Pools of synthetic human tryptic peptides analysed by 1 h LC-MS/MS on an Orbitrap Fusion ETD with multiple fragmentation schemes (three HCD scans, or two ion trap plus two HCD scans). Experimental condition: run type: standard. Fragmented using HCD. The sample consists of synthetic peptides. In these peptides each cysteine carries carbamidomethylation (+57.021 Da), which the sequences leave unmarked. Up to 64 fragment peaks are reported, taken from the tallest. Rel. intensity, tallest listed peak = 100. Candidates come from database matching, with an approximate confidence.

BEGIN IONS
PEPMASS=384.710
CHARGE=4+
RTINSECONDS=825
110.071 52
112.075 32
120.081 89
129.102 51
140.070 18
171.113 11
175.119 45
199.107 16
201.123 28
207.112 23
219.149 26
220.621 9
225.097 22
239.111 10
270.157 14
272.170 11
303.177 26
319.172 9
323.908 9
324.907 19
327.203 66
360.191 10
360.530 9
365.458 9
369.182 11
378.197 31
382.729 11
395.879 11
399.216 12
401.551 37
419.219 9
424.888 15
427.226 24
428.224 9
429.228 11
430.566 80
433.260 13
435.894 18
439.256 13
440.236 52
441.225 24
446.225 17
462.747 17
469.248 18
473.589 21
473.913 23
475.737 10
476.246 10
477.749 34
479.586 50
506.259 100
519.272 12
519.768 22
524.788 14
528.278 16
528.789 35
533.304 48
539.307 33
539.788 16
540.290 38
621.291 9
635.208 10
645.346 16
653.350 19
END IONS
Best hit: VFSHKGNLNVHQR - high
Elemental formula: C67H106N24O18; Monoisotopic mass: 1534.8117 Da; Matched intensity: 49%; Bonds covered: 10 of 12
Fragment matches:
- immonium F, 120.081
- y11(3+), 430.566
- int. LNV, 327.203
- immonium H, 110.071
- y3, 440.236
- y12(3+), 479.586
- y9(2+), 533.304
- y1, 175.119
- b10-NH3(2+), 540.290
- y10(3+), 401.551
- y4, 539.307
- a2, 219.149
- y2, 303.177
- int. SH, 225.097
- y5, 653.350
- y8(2+), 469.248
- b10-H2O(2+), 539.788
- y11(2+), 645.346
- y9-NH3(2+), 524.788
- y4(2+), 270.157
- y3(2+), 220.621